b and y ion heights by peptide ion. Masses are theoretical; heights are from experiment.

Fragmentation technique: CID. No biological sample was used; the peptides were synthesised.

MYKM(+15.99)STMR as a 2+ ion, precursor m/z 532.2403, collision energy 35
[
175.119: 4 <y1>;
295.111: 12 <b2>;
306.159: 1 <y2>;
321.141: 1 <y5 2+>;
329.140: 1 <b5 2+>;
385.188: 84 <y6 2+>;
407.207: 1 <y3>;
423.206: 18 <b3>;
445.184: 1 <b7 2+>;
466.720: 22 <y7 2+>;
494.239: 2 <y4>;
570.241: 1 <b4>;
641.275: 100 <y5>;
657.273: 1 <b5>;
758.321: 1 <b6>;
769.370: 49 <y6>;
889.362: 3 <b7>;
932.433: 9 <y7>
]

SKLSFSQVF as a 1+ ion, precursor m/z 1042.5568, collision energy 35
[
329.218: 1 <b3>;
393.213: 1 <y3>;
416.250: 2 <b4>;
480.245: 1 <y4>;
563.319: 11 <b5>;
627.314: 3 <y5>;
650.351: 7 <b6>;
714.346: 2 <y6>;
778.409: 17 <b7>;
827.430: 2 <y7>;
877.478: 100 <b8>;
955.525: 1 <y8>
]

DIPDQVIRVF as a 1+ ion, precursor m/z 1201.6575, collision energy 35
[
421.256: 1 <y3>;
441.198: 1 <b4>;
534.340: 1 <y4>;
569.257: 1 <b5>;
633.408: 1 <y5>;
668.325: 1 <b6>;
761.467: 43 <y6>;
781.409: 1 <b7>;
876.494: 4 <y7>;
937.510: 9 <b8>;
973.547: 8 <y8>;
1036.579: 9 <b9>;
1086.631: 100 <y9>
]

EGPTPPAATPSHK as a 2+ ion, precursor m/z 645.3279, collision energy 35
[
187.071: 1 <b2>;
284.124: 2 <b3>;
284.172: 2 <y2>;
320.674: 1 <y6 2+>;
356.193: 1 <y7 2+>;
371.204: 1 <y3>;
385.172: 11 <b4>;
404.719: 3 <y8 2+>;
453.246: 93 <y9 2+>;
468.257: 24 <y4>;
482.225: 2 <b5>;
552.296: 16 <y11 2+>;
569.304: 15 <y5>;
572.275: 1 <b12 2+>;
579.277: 2 <b6>;
580.807: 17 <y12 2+>;
640.341: 1 <y6>;
650.314: 1 <b7>;
711.378: 3 <y7>;
721.352: 5 <b8>;
808.431: 19 <y8>;
822.399: 10 <b9>;
905.484: 100 <y9>;
919.452: 1 <b10>;
1006.484: 3 <b11>;
1006.532: 3 <y10>;
1103.584: 1 <y11>;
1143.543: 4 <b12>;
1160.606: 1 <y12>
]

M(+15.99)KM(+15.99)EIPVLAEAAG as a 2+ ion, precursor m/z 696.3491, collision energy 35
[
218.114: 1 <y3>;
276.138: 1 <b2>;
347.156: 2 <y4>;
418.193: 4 <y5>;
423.173: 1 <b3>;
487.756: 3 <b8 2+>;
523.275: 5 <b9 2+>;
531.277: 8 <y6>;
552.216: 2 <b4>;
587.796: 32 <b10 2+>;
622.831: 1 <y12 2+>;
623.315: 76 <b11 2+>;
630.346: 1 <y7>;
658.833: 100 <b12 2+>;
665.300: 76 <b5>;
727.398: 64 <y8>;
762.352: 1 <b6>;
840.483: 2 <y9>;
861.421: 13 <b7>;
969.525: 1 <y10>;
974.505: 13 <b8>;
1045.542: 10 <b9>;
1116.561: 1 <y11>;
1174.585: 5 <b10>;
1244.656: 1 <y12>;
1245.622: 1 <b11>
]

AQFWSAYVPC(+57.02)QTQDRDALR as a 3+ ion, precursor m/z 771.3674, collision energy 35
[
288.203: 1 <y2>;
347.171: 12 <b3>;
359.240: 1 <y3>;
373.201: 1 <y6 2+>;
437.230: 1 <y7 2+>;
533.251: 11 <b4>;
620.283: 8 <b5>;
630.368: 1 <y5>;
631.799: 2 <y10 2+>;
680.325: 72 <y11 2+>;
691.320: 11 <b6>;
729.860: 25 <y12 2+>;
745.395: 1 <y6>;
811.391: 53 <y13 2+>;
846.910: 35 <y14 2+>;
854.383: 4 <b7>;
873.454: 2 <y7>;
890.426: 77 <y15 2+>;
919.918: 2 <b15 2+>;
953.452: 13 <b8>;
974.501: 2 <y8>;
977.431: 2 <b16 2+>;
983.465: 65 <y16 2+>;
1012.950: 1 <b17 2+>;
1050.504: 1 <b9>;
1057.000: 100 <y17 2+>;
1102.560: 1 <y9>;
1121.029: 1 <y18 2+>;
1210.535: 1 <b10>;
1338.594: 1 <b11>;
1682.727: 1 <b14>
]

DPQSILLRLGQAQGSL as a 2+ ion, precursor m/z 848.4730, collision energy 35
[
276.155: 2 <y3>;
341.146: 3 <b3>;
404.214: 16 <y4>;
428.178: 5 <b4>;
462.269: 1 <b8 2+>;
465.262: 1 <y9 2+>;
475.251: 28 <y5>;
518.811: 1 <b9 2+>;
541.262: 10 <b5>;
547.322: 1 <b10 2+>;
578.346: 1 <y11 2+>;
603.310: 21 <y6>;
611.351: 8 <b11 2+>;
646.870: 16 <b12 2+>;
654.346: 47 <b6>;
660.331: 42 <y7>;
678.404: 1 <y13 2+>;
710.899: 91 <b13 2+>;
739.410: 41 <b14 2+>;
742.433: 7 <y14 2+>;
767.430: 63 <b7>;
773.415: 87 <y8>;
782.926: 79 <b15 2+>;
790.960: 14 <y15 2+>;
923.531: 97 <b8>;
929.516: 75 <y9>;
1036.615: 100 <b9>;
1042.600: 46 <y10>;
1093.636: 64 <b10>;
1155.684: 55 <y11>;
1221.695: 81 <b11>;
1268.769: 8 <y12>;
1292.732: 49 <b12>;
1355.801: 8 <y13>;
1420.791: 9 <b13>;
1477.812: 1 <b14>;
1483.859: 1 <y14>;
1564.844: 1 <b15>
]